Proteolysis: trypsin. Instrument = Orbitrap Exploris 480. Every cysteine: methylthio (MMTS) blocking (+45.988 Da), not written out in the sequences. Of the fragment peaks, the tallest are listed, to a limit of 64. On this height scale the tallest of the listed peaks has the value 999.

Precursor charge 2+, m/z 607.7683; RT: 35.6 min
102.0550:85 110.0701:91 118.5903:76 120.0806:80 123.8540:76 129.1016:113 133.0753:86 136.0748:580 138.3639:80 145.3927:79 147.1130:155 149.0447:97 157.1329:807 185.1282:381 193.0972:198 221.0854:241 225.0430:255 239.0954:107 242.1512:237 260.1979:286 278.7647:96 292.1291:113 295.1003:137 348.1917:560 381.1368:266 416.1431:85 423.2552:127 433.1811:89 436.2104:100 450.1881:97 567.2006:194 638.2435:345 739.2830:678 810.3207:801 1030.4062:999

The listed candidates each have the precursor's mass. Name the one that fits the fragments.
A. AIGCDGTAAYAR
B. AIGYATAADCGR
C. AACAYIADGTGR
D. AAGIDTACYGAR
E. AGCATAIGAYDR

Pick B, AIGYATAADCGR. Matched b and y ion counts: 3 for A, 8 for B, 0 for C, 0 for D and 0 for E.

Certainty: confident
What each peak is: 1030.41 (y10) | 157.13 (a2) | 810.32 (y8) | 739.28 (y7) | 136.07 (Y immonium) | 185.13 (b2) | 638.24 (y6) | 381.14 (y3) | 242.15 (b3) | 567.20 (y5) | 292.13 (GYA internal)